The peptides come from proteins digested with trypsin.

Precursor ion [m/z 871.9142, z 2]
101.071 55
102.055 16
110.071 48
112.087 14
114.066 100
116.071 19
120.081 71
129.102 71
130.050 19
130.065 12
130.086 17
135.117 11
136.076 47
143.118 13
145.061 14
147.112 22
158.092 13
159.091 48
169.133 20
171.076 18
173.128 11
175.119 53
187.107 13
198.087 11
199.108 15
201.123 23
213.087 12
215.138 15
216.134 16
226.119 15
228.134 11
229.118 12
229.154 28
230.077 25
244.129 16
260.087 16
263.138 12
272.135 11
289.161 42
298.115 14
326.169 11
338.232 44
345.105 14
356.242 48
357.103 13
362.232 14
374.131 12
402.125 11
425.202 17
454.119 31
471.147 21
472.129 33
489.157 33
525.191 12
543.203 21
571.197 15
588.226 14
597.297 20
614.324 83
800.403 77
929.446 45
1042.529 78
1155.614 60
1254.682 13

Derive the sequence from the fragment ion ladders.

The precursor at m/z 871.9142, charge 2+, has a neutral mass of 1741.814 Da.

The y series is read from the C-terminus and starts from water plus a proton (19.018):
y1 175.119: +156.101 = R
y2 289.161: +114.042 = N
y? 614.324: +325.163 = unidentified residues
y? 800.403: +186.079 = W
y? 929.446: +129.043 = E
y? 1042.529: +113.083 = L/I
y? 1155.614: +113.085 = L/I
y? 1254.682: +99.068 = V
From the last y ion to the intact peptide (MH+): 488.14 = unidentified residues

b series, N-terminal residue first, counted from a proton (1.007):
b2 145.061: +144.054 = a gap consistent with G + S
b3 260.087: +115.026 = D
b4 374.131: +114.044 = N
b5 489.157: +115.026 = D
b6 588.226: +99.069 = V

What the steps support is (144.054 Da)DNDVLLEW(325.163 Da)NR; they leave the rest open. Any L could be I.

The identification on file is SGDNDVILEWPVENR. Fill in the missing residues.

144.054 Da is SG, whose residues add up to 144.053.
325.163 Da is PVE, whose residues add up to 325.164.
Calculated mass 1741.827 Da; observed 1741.814 Da.

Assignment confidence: 0.90
Assignments: 102.055 Imm-E, 112.087 Imm-R-NH3, 145.061 b2, 158.092 y1-NH3, 159.091 Imm-W, 175.119 y1, 201.123 internal-VE-CO, 229.118 internal-VE, 230.077 internal-DN, 260.087 b3, 272.135 y2-NH3, 289.161 y2, 326.169 internal-PVE, 345.105 internal-DND, 357.103 b4-NH3, 374.131 b4, 402.125 internal-GDND, 471.147 b5-H2O, 472.129 b5-NH3, 489.157 b5, 571.197 b6-NH3, 588.226 b6, 597.297 y5-NH3, 614.324 y5, 800.403 y6, 929.446 y7, 1042.529 y8, 1155.614 y9, 1254.682 y10